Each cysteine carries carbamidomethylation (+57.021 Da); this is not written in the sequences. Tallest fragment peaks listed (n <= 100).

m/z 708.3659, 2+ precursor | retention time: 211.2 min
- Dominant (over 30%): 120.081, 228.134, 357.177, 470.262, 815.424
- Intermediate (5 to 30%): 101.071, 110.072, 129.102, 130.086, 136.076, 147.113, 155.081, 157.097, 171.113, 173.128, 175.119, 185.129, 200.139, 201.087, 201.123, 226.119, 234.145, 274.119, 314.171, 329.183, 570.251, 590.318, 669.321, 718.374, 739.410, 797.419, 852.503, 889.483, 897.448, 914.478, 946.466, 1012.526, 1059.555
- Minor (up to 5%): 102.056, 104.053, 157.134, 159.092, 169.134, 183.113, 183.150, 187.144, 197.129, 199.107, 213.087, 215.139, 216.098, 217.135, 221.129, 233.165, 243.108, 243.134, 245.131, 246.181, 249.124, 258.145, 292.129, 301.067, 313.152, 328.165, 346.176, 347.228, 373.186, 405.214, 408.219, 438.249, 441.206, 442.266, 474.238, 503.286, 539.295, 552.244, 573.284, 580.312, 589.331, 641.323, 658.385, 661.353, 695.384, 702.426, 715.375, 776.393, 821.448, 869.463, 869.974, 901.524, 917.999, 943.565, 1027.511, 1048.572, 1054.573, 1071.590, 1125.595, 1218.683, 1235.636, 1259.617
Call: (carb)-IAELMPGASGAEVK [99%]
Explained intensity: 60%
Bond coverage: 11 of 13
Protein match: 26S proteasome regulatory subunit 8 (PSMC5, P62195)
Protein positions: 347-360
Protein's organism: Homo sapiens
Order not shown by the fragments: G10-E12
Interpreted peaks: 102.056 (imm(E)), 104.053 (imm(M)), 129.102 (a(1)), 130.086 (y(1)-NH3), 147.113 (y(1)), 155.081 (int(PG)), 157.097 (b(1)), 200.139 (a(2)), 201.087 (int(AE)), 215.139 (int(EL-CO)), 216.098 (int(GAS)), 217.135 (int(LM-CO)), 226.119 (int(PGA)), 228.134 (b(2)), 243.134 (int(EL)), 245.131 (int(LM)), 246.181 (y(2)), 313.152 (int(PGAS)), 314.171 (int(AEL)), 329.183 (a(3)), 357.177 (b(3)), 408.219 (y(9) 2+), 441.206 (int(PGASGA)), 442.266 (a(4)), 470.262 (b(4)), 503.286 (y(5)), 573.284 (y(6)-NH3), 590.318 (y(6)), 661.353 (y(7)), 718.374 (y(8)), 797.419 (y(9)-H2O), 815.424 (y(9)), 946.466 (y(10)), 1059.555 (y(11))

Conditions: Taxon: Homo sapiens. Enzyme: trypsin. The data were collected using HCD fragmentation.